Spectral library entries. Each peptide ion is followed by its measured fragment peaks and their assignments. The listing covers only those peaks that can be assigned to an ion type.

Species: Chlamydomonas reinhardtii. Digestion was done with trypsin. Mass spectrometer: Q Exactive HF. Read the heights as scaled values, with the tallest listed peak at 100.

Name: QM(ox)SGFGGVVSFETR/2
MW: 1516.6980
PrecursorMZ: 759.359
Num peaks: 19
175.119 13 y1
259.074 9 b2-NH3
276.166 17 y2
346.109 7 b3-NH3
403.128 34 b4-NH3
405.209 9 y3
463.218 8 VSFE internal
550.194 12 b5-NH3
552.278 10 y4
607.215 11 b6-NH3
639.310 52 y5
664.237 17 b7-NH3
738.378 46 y6
763.311 6 b8-NH3
837.443 11 y7
894.467 28 y8
951.490 100 y9
1098.555 14 y10
1155.588 7 y11
Conf.: 99%

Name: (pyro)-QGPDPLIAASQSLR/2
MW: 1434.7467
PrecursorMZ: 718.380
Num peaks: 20
175.119 18 y1
183.149 13 PL-CO internal
201.124 2 SL internal
211.144 6 PL internal
213.087 4 PD internal
266.115 7 b3
375.236 3 y3
381.139 40 b4
450.198 5 a5
478.192 59 b5
563.279 20 a6
573.265 2 b6-H2O
590.322 7 y5
591.267 12 b6
661.362 22 y6
704.356 4 b7
732.399 100 y7
845.484 58 y8
958.559 8 y9
1055.628 19 y10
Conf.: 99%

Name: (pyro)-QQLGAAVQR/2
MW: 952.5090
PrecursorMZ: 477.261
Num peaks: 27
171.112 6 LG internal
175.118 19 y1
200.103 4 GAA internal
212.102 12 a2
223.070 2 b2-NH3
228.134 2 VQ internal
240.097 37 b2
242.150 3 QL internal
286.150 10 y2-NH3
299.171 3 QLG internal
303.176 16 y2
325.187 8 a3
336.154 5 b3-NH3
353.181 25 b3
385.219 3 y3-NH3
393.176 2 b4-NH3
402.245 20 y3
410.203 30 b4
453.245 2 a5
456.257 2 y4-NH3
473.282 60 y4
481.239 9 b5
544.319 26 y5
552.273 2 b6
584.314 4 y6-NH3
601.340 100 y6
714.425 27 y7
Conf.: 99%